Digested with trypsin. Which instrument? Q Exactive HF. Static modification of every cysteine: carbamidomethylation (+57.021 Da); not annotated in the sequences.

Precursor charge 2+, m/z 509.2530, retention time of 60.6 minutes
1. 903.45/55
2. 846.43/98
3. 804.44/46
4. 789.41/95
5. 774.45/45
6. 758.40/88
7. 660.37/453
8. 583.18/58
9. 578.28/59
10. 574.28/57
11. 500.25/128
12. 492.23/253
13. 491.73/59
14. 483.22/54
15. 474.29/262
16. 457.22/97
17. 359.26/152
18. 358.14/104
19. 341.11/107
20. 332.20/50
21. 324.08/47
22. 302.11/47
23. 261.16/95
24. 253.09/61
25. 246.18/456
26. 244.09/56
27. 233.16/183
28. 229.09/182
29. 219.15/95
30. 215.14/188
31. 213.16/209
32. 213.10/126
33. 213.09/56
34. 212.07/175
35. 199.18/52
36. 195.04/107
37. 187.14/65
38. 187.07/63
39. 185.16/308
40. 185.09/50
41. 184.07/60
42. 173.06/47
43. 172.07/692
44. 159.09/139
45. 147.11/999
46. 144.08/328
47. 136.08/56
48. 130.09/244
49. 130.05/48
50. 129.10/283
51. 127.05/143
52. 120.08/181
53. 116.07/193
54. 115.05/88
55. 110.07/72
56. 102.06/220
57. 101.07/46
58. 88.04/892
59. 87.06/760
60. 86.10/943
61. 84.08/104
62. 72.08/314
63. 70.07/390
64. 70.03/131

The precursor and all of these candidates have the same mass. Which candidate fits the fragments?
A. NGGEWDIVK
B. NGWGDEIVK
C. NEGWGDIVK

A

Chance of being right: 99%
Annotated peaks:
| m/z | ion |
|---|---|
| 147.11 | y1 |
| 246.18 | y2 |
| 359.26 | y3 |
| 474.29 | y4 |
| 660.37 | y5 |
| 789.41 | y6 |
| 846.43 | y7 |
| 903.45 | y8 |
| 172.07 | b2 |
| 229.09 | b3 |
| 358.14 | b4 |
| 129.10 | y1-H2O |
| 130.09 | y1-NH3 |
| 212.07 | b3-NH3 |
| 341.11 | b4-NH3 |
| 87.06 | a1 |
| 144.08 | a2 |
| 500.25 | precursor-H2O^2 |
| 115.05 | internal GG |
| 185.16 | internal IV-CO |
| 187.07 | internal GE |
| 213.16 | internal IV |
| 244.09 | internal GGE |
| 302.11 | internal WD |
| 72.08 | immonium V |
| 84.08 | immonium K-NH3 |
| 86.10 | immonium L/I |
| 88.04 | immonium D |
| 102.06 | immonium E |
| 159.09 | immonium W |